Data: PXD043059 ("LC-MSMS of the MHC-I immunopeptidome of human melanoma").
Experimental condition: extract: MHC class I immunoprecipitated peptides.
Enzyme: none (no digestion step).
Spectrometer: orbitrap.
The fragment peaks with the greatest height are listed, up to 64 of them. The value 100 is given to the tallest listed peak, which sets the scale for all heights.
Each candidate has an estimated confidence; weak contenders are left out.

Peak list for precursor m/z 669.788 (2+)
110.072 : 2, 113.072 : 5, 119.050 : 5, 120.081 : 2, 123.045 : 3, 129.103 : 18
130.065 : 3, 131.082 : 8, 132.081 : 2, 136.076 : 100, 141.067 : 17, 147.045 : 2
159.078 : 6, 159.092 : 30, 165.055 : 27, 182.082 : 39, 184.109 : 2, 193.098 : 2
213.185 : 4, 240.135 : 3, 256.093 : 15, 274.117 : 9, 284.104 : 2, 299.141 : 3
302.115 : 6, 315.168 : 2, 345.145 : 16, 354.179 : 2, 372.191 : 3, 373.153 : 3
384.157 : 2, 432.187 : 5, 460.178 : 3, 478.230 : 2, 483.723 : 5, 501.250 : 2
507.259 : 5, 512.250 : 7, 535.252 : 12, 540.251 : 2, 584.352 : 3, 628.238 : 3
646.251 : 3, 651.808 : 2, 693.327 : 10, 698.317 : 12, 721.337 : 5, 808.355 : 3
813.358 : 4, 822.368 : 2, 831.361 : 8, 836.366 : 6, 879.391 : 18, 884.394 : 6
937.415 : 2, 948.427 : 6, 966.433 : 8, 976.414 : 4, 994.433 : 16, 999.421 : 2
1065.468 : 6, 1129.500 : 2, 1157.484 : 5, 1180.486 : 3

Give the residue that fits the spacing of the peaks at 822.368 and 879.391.
Delta = 57.023; match: glycine (G) (residue mass 57.021).

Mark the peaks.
{"y1 +Y": 182.082, "y2 +Y": 345.145, "y5 +KGY": 693.327, "y6 +E": 822.368, "y7 +G": 879.391, "y8 +W": 1065.468, "y9 +D": 1180.486, "b2 +GT": 159.078, "b4 +DW": 460.178, "b6 +GE": 646.251, "b8 +KG": 831.361, "b9 +Y": 994.433, "b10 +Y": 1157.484, "b2-H2O": 141.067, "b3-H2O": 256.093, "b6-H2O": 628.238, "b8-H2O": 813.358, "b9-H2O": 976.414, "a2": 131.082, "a4": 432.187, "a9": 966.433, "a10": 1129.500, "int(DW-CO)": 274.117, "int(DW)": 302.115, "int(GEK)": 315.168, "int(GEKG)": 372.191, "int(WGE)": 373.153, "int(GYY)": 384.157, "int(EKGY)": 478.230, "int(WGEK)": 501.250, "int(KGYY)": 512.250, "imm Y": 136.076, "imm W": 159.092}

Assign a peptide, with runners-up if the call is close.
GTDWGEKGYYY 0.99